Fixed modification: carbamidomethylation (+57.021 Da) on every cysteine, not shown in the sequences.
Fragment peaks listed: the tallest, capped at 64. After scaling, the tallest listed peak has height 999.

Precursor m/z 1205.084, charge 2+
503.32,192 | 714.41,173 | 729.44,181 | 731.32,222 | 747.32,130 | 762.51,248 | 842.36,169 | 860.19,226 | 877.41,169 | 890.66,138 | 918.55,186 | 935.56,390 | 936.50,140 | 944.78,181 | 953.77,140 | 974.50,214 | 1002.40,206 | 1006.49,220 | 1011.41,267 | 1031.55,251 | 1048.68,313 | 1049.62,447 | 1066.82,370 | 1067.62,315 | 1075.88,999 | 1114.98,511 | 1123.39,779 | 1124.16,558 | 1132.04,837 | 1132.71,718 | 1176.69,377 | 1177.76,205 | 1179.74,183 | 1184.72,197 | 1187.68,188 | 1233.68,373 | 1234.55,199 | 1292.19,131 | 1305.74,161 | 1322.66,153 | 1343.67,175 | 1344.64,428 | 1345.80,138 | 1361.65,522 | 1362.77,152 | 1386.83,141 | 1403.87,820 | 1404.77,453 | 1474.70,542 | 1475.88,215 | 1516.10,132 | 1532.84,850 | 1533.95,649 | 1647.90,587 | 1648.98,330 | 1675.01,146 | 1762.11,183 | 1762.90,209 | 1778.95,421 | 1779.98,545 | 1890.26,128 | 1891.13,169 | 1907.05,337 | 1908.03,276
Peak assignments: {"503.32": "y4", "762.51": "y6 +MQ", "877.41": "y7 +D", "1006.49": "y8 +E", "1233.68": "y10 +KV", "1361.65": "y11 +Q", "1474.70": "y12 +I", "1675.01": "y14 +SL", "1891.13": "y16 +ES", "935.56": "b8", "1048.68": "b9 +I", "1176.69": "b10 +Q", "1403.87": "b12 +KV", "1532.84": "b13 +E", "1647.90": "b14 +D", "1778.95": "b15 +M", "1907.05": "b16 +Q", "1075.88": "b18^2 +NE", "1343.67": "y11-H2O", "918.55": "b8-NH3", "1031.55": "b9-NH3", "1386.83": "b12-NH3", "936.50": "b8 isotope", "1177.76": "b10 isotope", "1234.55": "y10 isotope", "1362.77": "y11 isotope", "1404.77": "b12 isotope", "1475.88": "y12 isotope", "1533.95": "b13 isotope", "1648.98": "b14 isotope", "1779.98": "b15 isotope", "1908.03": "b16 isotope"}
Interpretation: LNQYESSLIQKVEDMQNELQ
How sure: 99%
Formula: C102H165N27O38S | Explained intensity: 56% | Protein match: N5-carboxyaminoimidazole ribonucleotide mutase (purE, A0A0H3K7Y1) | Precursor neutral mass: 2408.153 Da | Order not fixed by the main ion series: L1-Y4, E5-S6, S7-L8, K11-V12, N17-E18, L19-Q20

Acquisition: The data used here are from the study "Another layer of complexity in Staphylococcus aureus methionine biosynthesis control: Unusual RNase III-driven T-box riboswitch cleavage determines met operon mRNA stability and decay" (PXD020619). Source organism: Staphylococcus aureus subsp. aureus str. Newman. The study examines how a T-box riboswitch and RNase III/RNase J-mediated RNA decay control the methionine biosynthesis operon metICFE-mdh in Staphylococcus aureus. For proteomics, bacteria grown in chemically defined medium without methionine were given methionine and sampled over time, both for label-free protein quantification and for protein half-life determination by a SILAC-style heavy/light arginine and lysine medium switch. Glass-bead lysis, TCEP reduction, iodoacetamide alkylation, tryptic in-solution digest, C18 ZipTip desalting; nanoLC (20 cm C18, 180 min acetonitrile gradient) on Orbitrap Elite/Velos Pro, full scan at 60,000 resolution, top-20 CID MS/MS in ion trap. Experimental condition: strain: Newman; material: cells; medium: chemically defined medium without methionine; treatment: methionine addition after methionine deprivation; dose: 10 mM methionine. Enzyme: trypsin. MS2 resolution: low (0.5 m/z tolerance).